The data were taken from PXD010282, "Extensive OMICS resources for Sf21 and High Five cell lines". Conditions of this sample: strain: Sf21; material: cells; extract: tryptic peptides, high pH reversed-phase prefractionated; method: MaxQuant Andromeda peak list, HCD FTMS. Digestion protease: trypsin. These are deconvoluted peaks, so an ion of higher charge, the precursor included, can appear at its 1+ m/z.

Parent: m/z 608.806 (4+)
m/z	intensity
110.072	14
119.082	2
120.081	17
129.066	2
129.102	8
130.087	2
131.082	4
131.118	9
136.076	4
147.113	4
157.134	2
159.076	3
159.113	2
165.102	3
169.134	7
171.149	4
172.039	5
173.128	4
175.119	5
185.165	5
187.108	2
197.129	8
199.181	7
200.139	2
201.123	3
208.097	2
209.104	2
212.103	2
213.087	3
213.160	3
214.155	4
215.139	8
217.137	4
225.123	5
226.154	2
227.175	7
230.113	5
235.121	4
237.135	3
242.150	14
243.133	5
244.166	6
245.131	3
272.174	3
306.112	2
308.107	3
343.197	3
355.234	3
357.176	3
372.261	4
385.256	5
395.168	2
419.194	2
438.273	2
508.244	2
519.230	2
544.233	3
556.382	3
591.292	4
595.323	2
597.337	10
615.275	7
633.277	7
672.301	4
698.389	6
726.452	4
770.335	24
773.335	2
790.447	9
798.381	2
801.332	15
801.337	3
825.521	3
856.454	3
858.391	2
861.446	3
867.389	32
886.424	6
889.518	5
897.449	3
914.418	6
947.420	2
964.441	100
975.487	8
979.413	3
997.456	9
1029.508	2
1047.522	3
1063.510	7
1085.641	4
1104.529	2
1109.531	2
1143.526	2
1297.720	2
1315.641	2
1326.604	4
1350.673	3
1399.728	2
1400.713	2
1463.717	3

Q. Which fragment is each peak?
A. 175.119 y1, 272.174 y2, 519.230 y4, 633.277 y5, 770.335 y6, 867.389 y7, 964.441 y8, 1063.510 y9, 308.107 b2, 544.233 b4, 615.275 b5, 801.337 b7, 914.418 b8, 1143.526 b10, 947.420 y8-NH3, 1399.728 y12-H2O, 1400.713 y12-NH3, 997.456 b9-H2O, 773.335 a7, 886.424 a8, 129.066 internal-AG, 169.134 internal-VP-CO, 185.165 internal-IV-CO, 197.129 internal-VP, 199.181 internal-LI-CO, 209.104 internal-HA, 212.103 internal-TQ-H2O, 213.160 internal-IV, 214.155 internal-QL-CO, 215.139 internal-IT, 225.123 internal-EI-H2O, 227.175 internal-LI, 230.113 internal-TQ, 235.121 internal-PH, 237.135 internal-VH, 242.150 internal-QL, 243.133 internal-EI, 343.197 internal-ITQ, 355.234 internal-QLI, 395.168 internal-HAGE, 110.072 imm. H, 120.081 imm. F

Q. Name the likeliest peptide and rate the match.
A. FC[Carbamidomethyl]VHAGEITQLIVPPHNC[Carbamidomethyl]SPR [99%]